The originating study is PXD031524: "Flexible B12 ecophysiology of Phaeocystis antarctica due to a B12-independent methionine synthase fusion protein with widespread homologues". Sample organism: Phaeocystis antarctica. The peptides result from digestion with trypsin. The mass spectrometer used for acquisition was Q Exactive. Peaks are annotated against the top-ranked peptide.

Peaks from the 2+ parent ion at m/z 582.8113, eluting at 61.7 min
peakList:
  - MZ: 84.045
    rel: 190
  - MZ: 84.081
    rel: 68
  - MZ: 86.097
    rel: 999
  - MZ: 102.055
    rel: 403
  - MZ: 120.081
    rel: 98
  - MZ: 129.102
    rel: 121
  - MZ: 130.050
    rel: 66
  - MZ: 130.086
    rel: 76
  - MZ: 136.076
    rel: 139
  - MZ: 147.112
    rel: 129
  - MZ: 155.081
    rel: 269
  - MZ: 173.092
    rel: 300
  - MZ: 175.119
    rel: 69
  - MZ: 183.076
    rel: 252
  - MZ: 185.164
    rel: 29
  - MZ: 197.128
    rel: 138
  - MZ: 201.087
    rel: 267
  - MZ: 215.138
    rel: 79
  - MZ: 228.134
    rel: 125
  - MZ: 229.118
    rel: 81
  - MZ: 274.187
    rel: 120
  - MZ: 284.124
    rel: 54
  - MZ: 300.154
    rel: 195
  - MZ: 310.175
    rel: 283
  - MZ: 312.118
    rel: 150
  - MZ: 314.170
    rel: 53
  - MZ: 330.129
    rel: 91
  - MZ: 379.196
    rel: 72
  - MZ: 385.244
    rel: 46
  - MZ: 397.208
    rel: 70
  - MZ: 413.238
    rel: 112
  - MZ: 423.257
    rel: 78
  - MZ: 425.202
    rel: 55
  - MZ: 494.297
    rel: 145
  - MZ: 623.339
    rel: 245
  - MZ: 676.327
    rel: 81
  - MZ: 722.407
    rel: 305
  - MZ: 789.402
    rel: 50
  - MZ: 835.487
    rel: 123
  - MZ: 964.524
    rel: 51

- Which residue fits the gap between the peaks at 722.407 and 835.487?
  Gap of 113.080 observed, consistent with residue mass 113.084 for leucine or isoleucine (L/I).

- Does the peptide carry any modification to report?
  None to report.

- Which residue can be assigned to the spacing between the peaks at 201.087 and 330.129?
  The step is 129.042; glutamate (E) has residue mass 129.043 and matches it.

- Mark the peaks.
  147.11 y1 +K; 310.18 y2 +Y; 423.26 y3 +L; 494.30 y4 +A; 623.34 y5 +E; 722.41 y6 +V; 835.49 y7 +I; 964.52 y8 +E; 201.09 b2 +EA; 330.13 b3 +E; 129.10 y1-H2O; 130.09 y1-NH3; 183.08 b2-H2O; 312.12 b3-H2O; 425.20 b4-H2O; 102.06 a1; 173.09 a2; 229.12 internal-VE; 300.15 internal-VEA; 314.17 internal-AEI; 413.24 internal-AEIV; 84.05 immonium E-H2O; 84.08 immonium K-NH3; 86.10 immonium L/I; 136.08 immonium Y

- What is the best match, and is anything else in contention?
  EAEIVEALYK
Assignment confidence: very high
Runners-up: none in contention

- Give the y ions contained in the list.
  y1, y2, y3, y4, y5, y6, y7 and y8.

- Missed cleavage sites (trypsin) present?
  None were missed.

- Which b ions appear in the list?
  b2 and b3.

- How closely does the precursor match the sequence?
  Theoretical m/z 582.8110; mass error +0.6 ppm.